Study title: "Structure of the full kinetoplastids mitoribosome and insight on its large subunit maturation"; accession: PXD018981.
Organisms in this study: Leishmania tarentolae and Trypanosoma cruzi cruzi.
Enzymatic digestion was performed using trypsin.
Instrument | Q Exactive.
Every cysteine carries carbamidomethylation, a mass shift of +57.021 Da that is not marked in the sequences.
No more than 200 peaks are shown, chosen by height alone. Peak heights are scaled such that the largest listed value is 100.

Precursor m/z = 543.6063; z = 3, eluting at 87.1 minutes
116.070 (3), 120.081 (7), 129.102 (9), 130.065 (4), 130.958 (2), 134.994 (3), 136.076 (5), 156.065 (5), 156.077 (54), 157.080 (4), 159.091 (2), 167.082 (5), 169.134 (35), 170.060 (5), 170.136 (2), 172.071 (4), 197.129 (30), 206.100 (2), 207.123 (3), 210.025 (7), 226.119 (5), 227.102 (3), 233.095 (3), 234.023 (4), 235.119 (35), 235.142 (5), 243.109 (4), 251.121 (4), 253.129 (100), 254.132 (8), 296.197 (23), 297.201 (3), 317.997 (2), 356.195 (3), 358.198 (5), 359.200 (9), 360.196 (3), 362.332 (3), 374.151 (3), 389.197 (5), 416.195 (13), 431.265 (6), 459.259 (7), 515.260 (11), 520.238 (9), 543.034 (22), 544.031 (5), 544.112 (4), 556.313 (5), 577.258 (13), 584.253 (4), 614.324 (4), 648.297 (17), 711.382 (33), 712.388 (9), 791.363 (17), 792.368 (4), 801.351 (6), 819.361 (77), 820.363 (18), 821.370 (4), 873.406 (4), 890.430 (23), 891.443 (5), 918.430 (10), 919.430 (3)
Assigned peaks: 136.08 -> imm. Y | 156.08 -> y1 | 157.08 -> y1 isotope | 169.13 -> internal-VP-CO | 170.14 -> internal-VP-CO isotope | 172.07 -> internal-NG | 197.13 -> internal-VP | 233.10 -> internal-TM | 235.12 -> y2-H2O | 243.11 -> internal-GAN | 253.13 -> y2 | 254.13 -> y2 isotope | 296.20 -> internal-VPV | 297.20 -> internal-VPV isotope | 356.20 -> y6^2+ | 374.15 -> internal-MGAN | 389.20 -> b3 | 416.20 -> y3 | 459.26 -> internal-PVVY | 515.26 -> y4 | 520.24 -> b4 | 556.31 -> internal-PVVYP | 577.26 -> b5 | 614.32 -> y5 | 648.30 -> b6 | 711.38 -> y6 | 712.39 -> y6 isotope | 791.36 -> a8 | 792.37 -> a8 isotope | 801.35 -> b8-H2O | 819.36 -> b8 | 820.36 -> b8 isotope | 821.37 -> b8 2nd isotope | 890.43 -> a9 | 918.43 -> b9 | 919.43 -> b9 isotope
ID: RTMMGANGVPVVYPH
Estimated probability: 99%
Could also be: nothing close
PTMs: none
Formula: C71H113N21O19S2
Error: +0.5 ppm
Intensity explained: 80%
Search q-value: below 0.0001
Measured neutral mass: 1627.797 Da